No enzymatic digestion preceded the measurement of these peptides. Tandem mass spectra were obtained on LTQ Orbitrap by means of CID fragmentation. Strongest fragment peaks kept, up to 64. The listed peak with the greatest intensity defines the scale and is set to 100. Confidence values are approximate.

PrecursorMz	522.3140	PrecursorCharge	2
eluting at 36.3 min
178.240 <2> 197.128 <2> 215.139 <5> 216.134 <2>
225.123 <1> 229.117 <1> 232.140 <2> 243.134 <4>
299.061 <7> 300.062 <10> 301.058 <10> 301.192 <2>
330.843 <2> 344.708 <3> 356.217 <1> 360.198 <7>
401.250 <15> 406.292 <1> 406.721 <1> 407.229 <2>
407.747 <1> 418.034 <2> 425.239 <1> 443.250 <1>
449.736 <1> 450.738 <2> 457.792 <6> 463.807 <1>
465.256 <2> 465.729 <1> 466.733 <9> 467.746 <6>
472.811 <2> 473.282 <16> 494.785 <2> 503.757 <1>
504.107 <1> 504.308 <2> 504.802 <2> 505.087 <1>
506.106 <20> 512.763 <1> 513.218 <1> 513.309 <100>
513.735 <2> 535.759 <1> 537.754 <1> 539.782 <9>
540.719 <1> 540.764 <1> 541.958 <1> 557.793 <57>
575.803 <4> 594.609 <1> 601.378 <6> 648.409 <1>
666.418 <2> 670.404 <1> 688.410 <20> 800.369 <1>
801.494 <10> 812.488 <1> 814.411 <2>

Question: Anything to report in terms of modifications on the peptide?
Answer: No modifications to list.

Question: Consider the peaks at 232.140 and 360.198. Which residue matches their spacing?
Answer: Delta = 128.058; match: glutamine (Q) (residue mass 128.059).

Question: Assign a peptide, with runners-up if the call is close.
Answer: EIISKLQGR (confidence 99%)

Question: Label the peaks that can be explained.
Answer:
ion	m/z
precursor-H2O(2+)	513.309
y6	688.410
y4	473.282
y7(2+)	401.250
y7	801.494
y3	360.198
y5	601.378
y8(2+)	457.792
a2	215.139
b2	243.134
y6(2+)	344.708
b6-H2O	666.418
y2	232.140
internal SK	216.134
y5(2+)	301.192
b3	356.217
b4-H2O	425.239
b2-H2O	225.123
y6-H2O	670.404
b7	812.488
b4	443.250

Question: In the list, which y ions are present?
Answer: y2, y3, y4, y5, y6, y7 and y8.

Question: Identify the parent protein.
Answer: Phosphorylase b kinase regulatory subunit alpha, liver isoform (PHKA2, P46019), residues 282 to 290.

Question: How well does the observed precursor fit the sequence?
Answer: The calculated m/z is 522.3140, so the error is 0.0 ppm.